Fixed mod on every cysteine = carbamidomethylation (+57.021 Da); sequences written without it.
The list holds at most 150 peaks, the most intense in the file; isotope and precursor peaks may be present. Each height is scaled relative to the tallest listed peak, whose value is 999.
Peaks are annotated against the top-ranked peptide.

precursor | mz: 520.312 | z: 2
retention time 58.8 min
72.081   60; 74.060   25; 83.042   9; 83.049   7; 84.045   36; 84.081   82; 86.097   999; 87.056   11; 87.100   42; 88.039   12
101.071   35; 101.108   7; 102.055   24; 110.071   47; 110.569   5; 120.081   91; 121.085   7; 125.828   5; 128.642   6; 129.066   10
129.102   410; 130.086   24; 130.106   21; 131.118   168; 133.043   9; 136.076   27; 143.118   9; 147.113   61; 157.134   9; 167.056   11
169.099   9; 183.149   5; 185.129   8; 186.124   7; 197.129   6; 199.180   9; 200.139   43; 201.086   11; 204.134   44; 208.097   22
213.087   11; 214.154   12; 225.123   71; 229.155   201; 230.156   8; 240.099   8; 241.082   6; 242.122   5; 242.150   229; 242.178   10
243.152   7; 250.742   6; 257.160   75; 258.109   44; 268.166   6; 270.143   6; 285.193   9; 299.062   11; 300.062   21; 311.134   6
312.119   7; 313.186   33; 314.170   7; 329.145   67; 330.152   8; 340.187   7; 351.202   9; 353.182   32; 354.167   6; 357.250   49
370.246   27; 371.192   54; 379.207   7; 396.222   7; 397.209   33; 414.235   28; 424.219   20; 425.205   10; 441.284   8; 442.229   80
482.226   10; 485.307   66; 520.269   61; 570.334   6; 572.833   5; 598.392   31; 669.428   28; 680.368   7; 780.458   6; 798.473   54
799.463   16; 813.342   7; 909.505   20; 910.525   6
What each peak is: 229.155: y2; 357.250: y3; 485.307: y5; 598.392: y6; 669.428: y7; 798.473: y8; 242.150: b2; 371.192: b3; 442.229: b4; 780.458: y8-18; 909.505: y9-17; 225.123: b2-17; 353.182: b3-18; 354.167: b3-17; 424.219: b4-18; 425.205: b4-17; 214.154: a2; 414.235: a4; 129.066: internal GA; 157.134: internal AI-28; 185.129: internal AI; 200.139: internal AK; 201.086: internal EA; 240.099: internal QE-18; 257.160: internal GAK; 258.109: internal QE; 311.134: internal QEA-18; 313.186: internal AIGA; 314.170: internal EAI; 329.145: internal QEA; 370.246: internal IGAK; 84.045: imm E-18; 84.081: imm K-17; 86.097: imm L/I; 101.071: imm Q; 101.108: imm K; 102.055: imm E; 87.100: imm L/I+i; 230.156: y2+i; 243.152: b2+i; 330.152: internal QEA+i
Candidate sequences: {"IQEAIGAKPL": "99%"}
Modified residues: none; Molecular formula: C47H82N12O14; Explained intensity: 65%; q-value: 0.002; Specificity: one end was not made by the enzyme; Stretches of unproven order: I1-Q2, G6-A7, P9-L10

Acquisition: Organism of origin: Taeniopygia guttata. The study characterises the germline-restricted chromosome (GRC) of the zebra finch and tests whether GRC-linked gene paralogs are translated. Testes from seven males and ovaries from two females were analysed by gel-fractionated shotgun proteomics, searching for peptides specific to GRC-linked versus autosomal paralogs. Sample conditions: run type: fraction series; extract: RIPA buffer protein extract, SDS-PAGE in-gel tryptic digest. The protein sample was treated with trypsin for digestion. The instrument in this experiment was Q Exactive; ions were fragmented by HCD.